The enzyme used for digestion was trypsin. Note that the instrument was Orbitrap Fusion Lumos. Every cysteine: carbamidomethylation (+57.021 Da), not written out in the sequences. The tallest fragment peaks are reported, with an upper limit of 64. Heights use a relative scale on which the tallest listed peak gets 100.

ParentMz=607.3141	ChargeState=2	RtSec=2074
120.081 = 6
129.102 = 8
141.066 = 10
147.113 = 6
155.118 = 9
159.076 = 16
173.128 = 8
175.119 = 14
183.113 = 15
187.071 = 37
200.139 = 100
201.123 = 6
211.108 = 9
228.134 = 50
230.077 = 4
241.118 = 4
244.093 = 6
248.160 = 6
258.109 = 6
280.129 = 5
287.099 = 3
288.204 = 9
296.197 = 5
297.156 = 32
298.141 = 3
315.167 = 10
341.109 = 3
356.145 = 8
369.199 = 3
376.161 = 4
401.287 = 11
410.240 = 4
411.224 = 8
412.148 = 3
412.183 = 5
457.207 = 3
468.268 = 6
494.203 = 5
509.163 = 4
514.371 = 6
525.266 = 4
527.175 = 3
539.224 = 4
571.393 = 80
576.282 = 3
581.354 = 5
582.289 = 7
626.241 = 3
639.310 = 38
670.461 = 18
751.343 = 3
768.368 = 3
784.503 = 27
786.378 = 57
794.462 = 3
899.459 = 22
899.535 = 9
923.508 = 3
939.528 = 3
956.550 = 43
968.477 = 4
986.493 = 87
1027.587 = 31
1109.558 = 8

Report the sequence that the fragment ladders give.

Converting the precursor at m/z 607.3141 (2+) to neutral mass gives 1212.614 Da.

y fragments, read from the C-terminus, starting with one water and one proton (19.018):
y1 147.113: +128.095 = K
y2 248.160: +101.047 = T
y3 411.224: +163.064 = Y
y4 525.266: +114.042 = N
y5 582.289: +57.023 = G
y6 639.310: +57.021 = G
y7 786.378: +147.068 = F
y8 899.459: +113.081 = L/I
y9 986.493: +87.034 = S
MH+ exceeds the last y ion by 227.13, corresponding to a gap that may be A + R, or L/I + N, or Q + V (this step gives no order)

For the b series, read from the N-terminus and start from a proton (1.007):
b2 228.134: +227.127 = a gap that may be A + R, or L/I + N, or Q + V (this step gives no order)
b3 315.167: +87.033 = S

Partial sequence: (227.127 Da)SLFGGNYTK. Any L could be I.

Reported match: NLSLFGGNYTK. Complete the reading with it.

The gap of 227.127 is NL, calculated 227.127.
The peptide's calculated mass is 1212.614 Da.

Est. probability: 99%
Identified fragments:
ion	m/z
Imm-F	120.081
y1-H2O	129.102
y1	147.113
internal LS-CO	173.128
internal LS-H2O	183.113
a2	200.139
internal LS	201.123
b2-NH3	211.108
b2	228.134
y2	248.160
b3-H2O	297.156
b3-NH3	298.141
b3	315.167
internal FGGN	376.161
b4-H2O	410.240
y3	411.224
y4	525.266
y5	582.289
y6	639.310
y7-H2O	768.368
y7	786.378
y8	899.459
y9-H2O	968.477
y9	986.493
Likely co-fragmented peptide: GEAGDNVGLLLR (2+, m/z 607.33): y1 175.119, b2 187.071, b3 258.109, y2 288.204, y3 401.287, y4 514.371, y5 571.393, y6 670.461, y7 784.503, y8 899.535, y9 956.550, y10 1027.587